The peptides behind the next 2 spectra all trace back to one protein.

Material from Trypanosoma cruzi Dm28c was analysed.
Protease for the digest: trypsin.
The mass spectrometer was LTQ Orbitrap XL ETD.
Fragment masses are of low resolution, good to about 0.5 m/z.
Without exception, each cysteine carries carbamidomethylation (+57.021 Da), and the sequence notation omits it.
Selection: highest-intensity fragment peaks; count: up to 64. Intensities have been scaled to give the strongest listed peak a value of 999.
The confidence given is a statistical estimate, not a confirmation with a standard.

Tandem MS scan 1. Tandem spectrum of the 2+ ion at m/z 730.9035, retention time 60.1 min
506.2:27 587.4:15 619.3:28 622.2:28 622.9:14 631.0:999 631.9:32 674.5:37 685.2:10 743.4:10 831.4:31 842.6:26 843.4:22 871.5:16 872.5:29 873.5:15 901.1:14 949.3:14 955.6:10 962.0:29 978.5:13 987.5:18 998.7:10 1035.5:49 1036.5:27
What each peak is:
506.2  y4
619.3  y5
631.0  y11(2+)
674.5  y12(2+)
743.4  b7
831.4  y7
842.6  b8
955.6  b9
1035.5  y9
1036.5  y9 iso1
Shortlist:
- LSPQGFLVLTEEK 99%

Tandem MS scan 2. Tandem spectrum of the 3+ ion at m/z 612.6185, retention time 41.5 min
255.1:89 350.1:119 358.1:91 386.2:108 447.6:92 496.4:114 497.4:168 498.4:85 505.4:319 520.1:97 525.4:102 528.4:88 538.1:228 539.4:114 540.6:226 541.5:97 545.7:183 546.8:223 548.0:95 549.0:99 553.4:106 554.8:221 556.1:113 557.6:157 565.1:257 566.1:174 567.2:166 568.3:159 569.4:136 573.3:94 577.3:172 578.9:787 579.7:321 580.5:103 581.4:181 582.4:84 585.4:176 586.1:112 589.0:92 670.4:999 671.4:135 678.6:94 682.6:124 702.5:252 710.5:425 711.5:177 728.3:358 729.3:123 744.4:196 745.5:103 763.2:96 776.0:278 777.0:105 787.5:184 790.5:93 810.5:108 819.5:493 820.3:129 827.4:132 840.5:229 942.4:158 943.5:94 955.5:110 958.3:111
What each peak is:
447.6  b9(2+)
505.4  b10(2+)
554.8  b11(2+)
565.1  y5
578.9  y16(3+)
702.5  y13(2+)
728.3  y6
729.3  y6 iso1
776.0  y14(2+)
819.5  y15(2+)
827.4  y7
942.4  y8
943.5  y8 iso1
Shortlist:
- TPSM[Oxidation]GGIPHDVYGMTTR 99%

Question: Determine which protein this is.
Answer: Glutamate dehydrogenase (TCDM_03103, V5B4M0).

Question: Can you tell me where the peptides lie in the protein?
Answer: TPSMGGIPHDVYGMTTR (606-622), LSPQGFLVLTEEK (705-717).

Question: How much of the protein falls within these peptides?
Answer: 3% coverage, from 30 of 1000 residues.